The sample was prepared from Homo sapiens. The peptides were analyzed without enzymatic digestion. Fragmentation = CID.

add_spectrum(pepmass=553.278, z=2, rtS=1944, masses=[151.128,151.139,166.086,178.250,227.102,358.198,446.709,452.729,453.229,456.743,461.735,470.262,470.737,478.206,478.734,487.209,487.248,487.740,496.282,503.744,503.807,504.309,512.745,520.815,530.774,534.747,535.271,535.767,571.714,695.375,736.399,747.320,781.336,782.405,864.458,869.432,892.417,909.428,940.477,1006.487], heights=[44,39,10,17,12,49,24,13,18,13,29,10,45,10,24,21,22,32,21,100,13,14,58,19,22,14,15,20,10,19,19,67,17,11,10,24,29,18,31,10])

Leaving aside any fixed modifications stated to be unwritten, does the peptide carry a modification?
Negative.

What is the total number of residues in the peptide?
11 residues in total.

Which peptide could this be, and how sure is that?
#1 VPKSPDASSAF 99%

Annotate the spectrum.
166.086 = y1 | 446.709 = y9-NH3++ | 461.735 = b10-H2O++ | 470.737 = b10++ | 503.744 = y10++ | 695.375 = b7 | 781.336 = y8 | 782.405 = b8 | 869.432 = b9 | 892.417 = y9-NH3 | 909.428 = y9 | 940.477 = b10 | 1006.487 = y10

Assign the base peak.
The ion at m/z 503.744 is y10++, corresponding to the last 10 residues (PKSPDASSAF), charge 2+.

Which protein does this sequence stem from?
mRNA export factor GLE1 (GLE1, Q53GS7), residues 85 to 95.

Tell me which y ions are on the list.
y1, y8, y9 and y10.